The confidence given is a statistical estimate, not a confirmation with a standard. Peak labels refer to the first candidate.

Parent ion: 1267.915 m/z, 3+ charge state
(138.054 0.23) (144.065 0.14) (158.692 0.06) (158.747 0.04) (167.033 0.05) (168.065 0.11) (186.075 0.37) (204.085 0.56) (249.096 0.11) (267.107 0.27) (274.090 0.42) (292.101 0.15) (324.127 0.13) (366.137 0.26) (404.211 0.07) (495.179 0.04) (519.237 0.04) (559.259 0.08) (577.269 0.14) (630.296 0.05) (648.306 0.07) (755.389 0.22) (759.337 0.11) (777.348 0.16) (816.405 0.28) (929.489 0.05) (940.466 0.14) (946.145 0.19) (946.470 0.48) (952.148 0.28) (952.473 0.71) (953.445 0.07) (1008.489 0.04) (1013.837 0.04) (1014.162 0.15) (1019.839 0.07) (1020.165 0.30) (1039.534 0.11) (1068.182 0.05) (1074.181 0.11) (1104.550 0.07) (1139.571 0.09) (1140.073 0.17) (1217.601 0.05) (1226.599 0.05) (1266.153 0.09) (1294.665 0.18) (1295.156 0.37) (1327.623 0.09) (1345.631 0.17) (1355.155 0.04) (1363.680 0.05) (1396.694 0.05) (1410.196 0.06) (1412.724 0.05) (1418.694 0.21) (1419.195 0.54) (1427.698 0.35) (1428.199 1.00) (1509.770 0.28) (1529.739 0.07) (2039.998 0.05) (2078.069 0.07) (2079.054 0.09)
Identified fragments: 404.211 y3 +QEK, 519.237 y4 +D, 816.405 y7 +PSL, 929.489 y8 +I, 1412.724 y12, 1509.770 y13 +P, 755.389 y13^2+, 2078.069 y19, 1039.534 y19^2+, 1139.571 y21^2+ +AE, 267.107 b2 +EH, 324.127 b3 +G, 577.269 b6 +PGV, 648.306 b7 +A, 777.348 b8 +E, 1345.631 b14, 249.096 b2-18, 559.259 b6-18, 630.296 b7-18, 759.337 b8-18, 1327.623 b14-18, 138.054 HexNAc fragment, 144.065 HexNAc fragment, 168.065 HexNAc-2H2O, 186.075 HexNAc-H2O, 204.085 HexNAc, 274.090 NeuAc-H2O, 292.101 NeuAc, 366.137 HexHexNAc, 1019.839 Y1^3+, 1427.698 Y0^2+, 1140.073 y21^2+ iso1, 1428.199 Y0^2+ iso1
Best match: EHGPGVAEPEVATAPPEKEIPSLDQEK with O-linked sugar of composition HexNAc1Hex1NeuAc2 (+947.323 Da) (unlocalised)
Assignment confidence: very likely, 90%

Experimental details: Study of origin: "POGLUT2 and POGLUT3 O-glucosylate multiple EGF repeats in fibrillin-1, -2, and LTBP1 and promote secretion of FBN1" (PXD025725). The sample comes from Homo sapiens. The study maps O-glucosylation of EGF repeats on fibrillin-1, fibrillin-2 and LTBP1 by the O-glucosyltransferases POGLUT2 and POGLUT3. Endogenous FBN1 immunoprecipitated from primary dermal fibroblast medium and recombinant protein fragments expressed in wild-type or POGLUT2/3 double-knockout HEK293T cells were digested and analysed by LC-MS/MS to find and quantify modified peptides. Experimental condition: strain: HEK293T; material: recombinant protein purified from conditioned medium; genotype: wild type; protein: LTBP1. Proteins were subjected to digestion with trypsin. Instrument = Q Exactive; fragmentation = HCD.